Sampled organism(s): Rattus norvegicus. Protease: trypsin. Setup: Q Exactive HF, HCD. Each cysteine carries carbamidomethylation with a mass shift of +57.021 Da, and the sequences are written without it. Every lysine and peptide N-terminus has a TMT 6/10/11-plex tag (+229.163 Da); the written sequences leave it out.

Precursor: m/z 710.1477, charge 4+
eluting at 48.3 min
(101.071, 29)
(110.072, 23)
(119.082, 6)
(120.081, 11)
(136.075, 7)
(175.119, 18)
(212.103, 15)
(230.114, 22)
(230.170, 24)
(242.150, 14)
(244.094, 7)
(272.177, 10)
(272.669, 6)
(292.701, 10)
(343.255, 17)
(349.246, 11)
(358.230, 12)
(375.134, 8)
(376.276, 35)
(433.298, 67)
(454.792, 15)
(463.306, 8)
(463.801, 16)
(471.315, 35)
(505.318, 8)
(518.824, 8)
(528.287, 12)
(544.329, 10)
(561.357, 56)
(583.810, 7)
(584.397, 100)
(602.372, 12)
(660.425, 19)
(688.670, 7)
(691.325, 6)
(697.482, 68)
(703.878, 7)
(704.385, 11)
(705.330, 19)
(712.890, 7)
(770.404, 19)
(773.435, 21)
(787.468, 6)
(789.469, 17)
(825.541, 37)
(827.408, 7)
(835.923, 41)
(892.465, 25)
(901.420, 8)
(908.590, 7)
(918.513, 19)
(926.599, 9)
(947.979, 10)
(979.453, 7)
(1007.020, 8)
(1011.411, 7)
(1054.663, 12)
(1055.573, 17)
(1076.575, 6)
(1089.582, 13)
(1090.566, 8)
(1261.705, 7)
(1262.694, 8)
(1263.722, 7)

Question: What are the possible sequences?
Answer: QLLLQTQLMDQLQHEEVQGK
Estimated confidence: near certain, 99%

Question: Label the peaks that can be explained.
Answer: 376.276 -> y1, 433.298 -> y2, 561.357 -> y3, 660.425 -> y4, 789.469 -> y5, 918.513 -> y6, 1055.573 -> y7, 528.287 -> y7^2+, 712.890 -> y10^2+, 770.404 -> y11^2+, 835.923 -> y12^2+, 892.465 -> y13^2+, 1007.020 -> y15^2+, 358.230 -> b1, 471.315 -> b2, 584.397 -> b3, 697.482 -> b4, 825.541 -> b5, 1089.582 -> b16^2+, 544.329 -> y3-NH3, 272.669 -> y3-NH3^2+, 583.810 -> y8-NH3^2+, 703.878 -> y10-H2O^2+, 827.408 -> y12-NH3^2+, 947.979 -> y14-NH3^2+, 212.103 -> int(QT-H2O), 230.114 -> int(QT), 242.150 -> int(LQ), 244.094 -> int(DQ), 375.134 -> int(MDQ), 101.071 -> immonium Q, 110.072 -> immonium H, 230.170 -> tag ion, 704.385 -> y10-H2O^2+ 13C